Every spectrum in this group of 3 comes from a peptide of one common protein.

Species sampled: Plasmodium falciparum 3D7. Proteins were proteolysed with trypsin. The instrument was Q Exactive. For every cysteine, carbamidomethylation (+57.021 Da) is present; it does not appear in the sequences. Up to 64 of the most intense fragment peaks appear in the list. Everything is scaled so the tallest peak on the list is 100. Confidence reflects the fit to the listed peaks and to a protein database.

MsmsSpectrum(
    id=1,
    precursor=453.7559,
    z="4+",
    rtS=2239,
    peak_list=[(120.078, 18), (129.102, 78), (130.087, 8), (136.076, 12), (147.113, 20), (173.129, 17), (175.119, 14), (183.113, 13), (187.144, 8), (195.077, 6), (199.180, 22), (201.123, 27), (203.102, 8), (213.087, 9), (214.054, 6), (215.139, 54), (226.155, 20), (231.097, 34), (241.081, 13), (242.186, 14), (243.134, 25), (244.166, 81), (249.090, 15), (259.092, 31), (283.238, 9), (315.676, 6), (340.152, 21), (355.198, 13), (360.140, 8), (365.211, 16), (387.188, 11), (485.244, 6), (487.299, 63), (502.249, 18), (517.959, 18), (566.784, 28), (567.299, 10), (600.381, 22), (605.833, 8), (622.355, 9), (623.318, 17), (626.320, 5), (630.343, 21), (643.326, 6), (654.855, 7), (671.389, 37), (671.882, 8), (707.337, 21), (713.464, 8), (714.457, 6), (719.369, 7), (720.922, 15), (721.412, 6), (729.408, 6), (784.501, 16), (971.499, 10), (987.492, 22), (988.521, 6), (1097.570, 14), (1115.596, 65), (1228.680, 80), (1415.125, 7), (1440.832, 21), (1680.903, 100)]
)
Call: LEEVLLKEEVKEEPK
Assignment confidence: 99%
Also possible: none
Marked peaks: 1680.903 y14-H2O | 244.166 y2 | 1228.680 y10 | 129.102 y1-H2O | 1115.596 y9 | 215.139 a2 | 671.389 y11++ | 231.097 EE-CO internal | 259.092 EE internal | 243.134 b2 | 987.492 y8 | 630.343 y5 | 1440.832 y12 | 226.155 y2-H2O | 147.113 y1 | 502.249 y4 | 365.211 y6++ | 720.922 y12++ | 242.186 LK internal | 1097.570 y9-H2O | 355.198 y3-H2O | 241.081 EE-H2O internal | 387.188 KEE internal | 130.087 y1-NH3 | 605.833 y10-H2O++ | 315.676 y5++ | 729.408 y6 | 485.244 y8-H2O++
Another precursor seems to contribute: ITEEVAIIPSKR/3 at m/z 452.60, with 175.119 y1 | 487.299 y4 | 600.381 y5 | 643.326 b6 | 713.464 y6 | 784.501 y7

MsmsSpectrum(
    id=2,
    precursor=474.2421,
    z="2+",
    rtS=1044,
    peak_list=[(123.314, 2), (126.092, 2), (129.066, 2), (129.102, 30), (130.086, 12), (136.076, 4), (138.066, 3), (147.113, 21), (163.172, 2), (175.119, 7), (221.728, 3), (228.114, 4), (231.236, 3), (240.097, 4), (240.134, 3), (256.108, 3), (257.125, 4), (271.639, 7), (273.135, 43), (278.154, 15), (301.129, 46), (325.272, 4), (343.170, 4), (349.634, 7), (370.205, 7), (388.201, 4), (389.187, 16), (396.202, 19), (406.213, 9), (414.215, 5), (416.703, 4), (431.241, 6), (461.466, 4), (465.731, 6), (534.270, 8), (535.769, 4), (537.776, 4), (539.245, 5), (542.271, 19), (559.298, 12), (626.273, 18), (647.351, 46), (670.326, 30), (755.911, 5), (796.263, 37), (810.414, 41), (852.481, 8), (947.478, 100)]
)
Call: HYLQQMK
Assignment confidence: 99%
Also possible: none
Marked peaks: 947.478 precursor | 301.129 b2 | 647.351 y5 | 273.135 a2 | 810.414 y6 | 670.326 b5 | 129.102 y1-H2O | 147.113 y1 | 396.202 b3-H2O | 542.271 b4 | 389.187 y3-NH3 | 278.154 y2 | 130.086 y1-NH3 | 406.213 y3 | 534.270 y4 | 370.205 LQQ internal | 271.639 b4++ | 465.731 precursor-NH3++ | 414.215 b3 | 388.201 y3-H2O | 136.076 Y immonium | 257.125 QQ internal

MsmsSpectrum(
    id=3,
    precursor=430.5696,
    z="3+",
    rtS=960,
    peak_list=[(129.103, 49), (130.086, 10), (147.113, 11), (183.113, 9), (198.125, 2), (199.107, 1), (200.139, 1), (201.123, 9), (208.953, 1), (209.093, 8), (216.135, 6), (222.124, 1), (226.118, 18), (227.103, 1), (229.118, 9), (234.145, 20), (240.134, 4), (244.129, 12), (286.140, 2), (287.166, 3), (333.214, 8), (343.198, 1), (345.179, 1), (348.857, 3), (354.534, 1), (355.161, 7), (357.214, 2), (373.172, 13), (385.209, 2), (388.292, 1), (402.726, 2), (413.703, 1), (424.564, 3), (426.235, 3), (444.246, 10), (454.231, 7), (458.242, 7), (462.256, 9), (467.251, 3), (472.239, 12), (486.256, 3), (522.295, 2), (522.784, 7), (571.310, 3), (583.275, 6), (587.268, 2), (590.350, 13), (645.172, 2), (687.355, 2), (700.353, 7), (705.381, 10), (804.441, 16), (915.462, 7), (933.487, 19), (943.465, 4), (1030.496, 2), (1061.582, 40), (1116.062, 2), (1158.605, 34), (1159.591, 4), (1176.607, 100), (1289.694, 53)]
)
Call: IDKEVDKEVSK
Assignment confidence: 99%
Also possible: none
Marked peaks: 1176.607 y10 | 1289.694 precursor | 129.103 y1-H2O | 1061.582 y9 | 1158.605 y10-H2O | 234.145 y2 | 933.487 y8 | 804.441 y7 | 590.350 y5 | 373.172 DKE internal | 244.129 DK internal | 472.239 DKEV internal | 147.113 y1 | 444.246 y4-H2O | 705.381 y6 | 130.086 y1-NH3 | 201.123 a2 | 462.256 y4 | 229.118 b2 | 333.214 y3 | 522.784 y9-NH3++ | 355.161 DKE-H2O internal | 458.242 y8-H2O++ | 700.353 b6 | 216.135 y2-H2O | 1159.591 y10-NH3 | 287.166 y5-NH3++ | 486.256 b4 | 424.564 precursor-H2O+++ | 467.251 y8++ | 402.726 y7++ | 357.214 b3 | 522.295 y9-H2O++ | 343.198 VDK internal | 354.534 y9+++

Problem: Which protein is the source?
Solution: Circumsporozoite protein (PF3D7_0220000, O96275).